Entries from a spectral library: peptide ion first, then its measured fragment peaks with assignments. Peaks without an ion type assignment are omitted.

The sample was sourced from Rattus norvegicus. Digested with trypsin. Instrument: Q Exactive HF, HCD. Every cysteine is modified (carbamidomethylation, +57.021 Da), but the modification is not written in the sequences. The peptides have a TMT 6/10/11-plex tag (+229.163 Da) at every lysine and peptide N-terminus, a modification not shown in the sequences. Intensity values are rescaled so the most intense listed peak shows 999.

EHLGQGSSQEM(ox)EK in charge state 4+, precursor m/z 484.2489
picco 101.071: 313 "Imm-Q";
picco 102.056: 368 "Imm-E";
picco 110.072: 188 "Imm-H";
picco 230.171: 344 "cleaved tag";
picco 248.640: 169 "b2++";
picco 333.692: 103 "b4++";
picco 359.212: 195 "b1";
picco 376.276: 999 "y1";
picco 397.721: 171 "b5++";
picco 426.232: 258 "b6++";
picco 460.743: 301 "b7-H2O++";
picco 468.274: 116 "a2";
picco 469.749: 200 "b7++";
picco 487.307: 294 "y2-H2O";
picco 496.272: 852 "b2";
picco 504.256: 179 "b8-H2O++";
picco 505.320: 997 "y2";
picco 513.265: 92 "b8++";
picco 568.285: 104 "b9-H2O++";
picco 577.289: 137 "b9++";
picco 588.357: 233 "y3-CH4SO";
picco 609.352: 214 "b3";
picco 641.811: 77 "b10++";
picco 652.348: 143 "y3";
picco 666.374: 209 "b4";
picco 717.395: 101 "y4-CH4SO"
Probability: 99%

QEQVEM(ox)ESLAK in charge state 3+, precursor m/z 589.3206
picco 102.055: 145 "Imm-E";
picco 173.128: 51 "SL-CO internal";
picco 201.124: 33 "SL internal";
picco 229.119: 29 "VE internal";
picco 230.171: 269 "cleaved tag";
picco 249.091: 30 "EM(ox)-CO internal";
picco 259.075: 184 "EM(ox)-H2O internal";
picco 277.085: 255 "EM(ox) internal";
picco 358.232: 37 "b1";
picco 376.155: 31 "VEM(ox) internal";
picco 376.276: 525 "y1";
picco 447.314: 999 "y2";
picco 487.273: 102 "b2";
picco 560.399: 340 "y3";
picco 587.334: 31 "a3";
picco 615.331: 460 "b3";
picco 629.421: 31 "y4-H2O";
picco 647.431: 304 "y4";
picco 686.404: 90 "a4";
picco 697.379: 32 "b4-NH3";
picco 714.400: 473 "b4";
picco 758.467: 45 "y5-H2O";
picco 776.476: 118 "y5";
picco 815.443: 46 "a5";
picco 843.443: 479 "b5";
picco 859.506: 36 "y6-CH4SO";
picco 990.475: 64 "b6";
picco 1188.539: 48 "b8-H2O"
Probability: 99%

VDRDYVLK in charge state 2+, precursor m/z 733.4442
picco 136.076: 151 "Imm-Y";
picco 230.171: 525 "cleaved tag";
picco 376.277: 316 "y1";
picco 444.267: 134 "b2";
picco 489.360: 96 "y2";
picco 511.815: 379 "y6++";
picco 600.369: 68 "b3";
picco 698.366: 54 "b4-NH3";
picco 715.401: 236 "b4";
picco 724.440: 416 "prec-H2O++";
picco 724.933: 999 "prec-NH3++";
picco 751.494: 168 "y4";
picco 866.522: 93 "y5";
picco 977.527: 43 "b6";
picco 1022.629: 82 "y6";
picco 1090.605: 76 "b7"
Probability: 98%

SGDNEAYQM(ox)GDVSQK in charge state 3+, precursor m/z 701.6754
picco 101.071: 99 "Imm-Q";
picco 102.056: 54 "Imm-E";
picco 136.076: 649 "Imm-Y";
picco 205.064: 108 "M(ox)G internal";
picco 230.171: 282 "cleaved tag";
picco 292.129: 161 "YQ internal";
picco 320.092: 141 "M(ox)GD internal";
picco 376.276: 552 "y1";
picco 448.149: 73 "QM(ox)GD internal";
picco 487.308: 77 "y2-NH3";
picco 489.251: 135 "b3";
picco 504.335: 299 "y2";
picco 560.286: 56 "y8-H2O++";
picco 573.359: 46 "y3-H2O";
picco 591.367: 930 "y3";
picco 603.292: 128 "b4";
picco 690.437: 323 "y4";
picco 704.344: 73 "a5";
picco 732.338: 432 "b5";
picco 775.379: 107 "a6";
picco 785.366: 47 "b6-H2O";
picco 803.375: 999 "b6";
picco 805.459: 82 "y5";
picco 862.485: 429 "y6";
picco 938.445: 97 "a7";
picco 945.520: 108 "y7-CH4SO";
picco 966.438: 472 "b7";
picco 1009.519: 114 "y7";
picco 1094.500: 225 "b8"
Probability: 99%

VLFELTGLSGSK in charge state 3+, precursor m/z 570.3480
picco 102.055: 139 "Imm-E";
picco 120.081: 408 "Imm-F";
picco 143.118: 104 "GL-CO internal";
picco 145.061: 47 "SG internal";
picco 171.113: 74 "GL internal";
picco 197.128: 150 "LT-H2O internal";
picco 215.138: 100 "LT internal";
picco 230.170: 511 "cleaved tag";
picco 258.145: 63 "GLS internal";
picco 329.237: 76 "b1";
picco 376.275: 570 "y1";
picco 442.325: 193 "b2";
picco 463.310: 369 "y2";
picco 520.330: 803 "y3";
picco 589.398: 234 "b3";
picco 607.362: 999 "y4";
picco 718.435: 825 "b4";
picco 777.462: 254 "y6";
picco 831.520: 324 "b5";
picco 932.564: 131 "b6";
picco 971.577: 148 "b7-H2O";
picco 989.587: 420 "b7"
Probability: 99%

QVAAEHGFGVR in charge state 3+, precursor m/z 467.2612
picco 102.055: 179 "Imm-E";
picco 110.072: 999 "Imm-H";
picco 112.087: 92 "Imm-R-NH3";
picco 120.081: 96 "Imm-F";
picco 158.093: 120 "y1-NH3";
picco 175.119: 438 "y1";
picco 195.089: 42 "HG internal";
picco 230.170: 246 "cleaved tag";
picco 314.184: 43 "y3-NH3";
picco 331.211: 65 "y3";
picco 336.683: 278 "y6++";
picco 358.229: 135 "b1";
picco 433.241: 95 "b6++";
picco 457.298: 156 "b2";
picco 461.253: 48 "prec-H2O+++";
picco 461.752: 62 "b7++";
picco 478.278: 117 "y4";
picco 528.336: 225 "b3";
picco 535.300: 634 "y5";
picco 599.373: 300 "b4";
picco 672.360: 179 "y6";
picco 700.420: 88 "a5";
picco 728.416: 410 "b5";
picco 801.402: 45 "y7"
Probability: 99%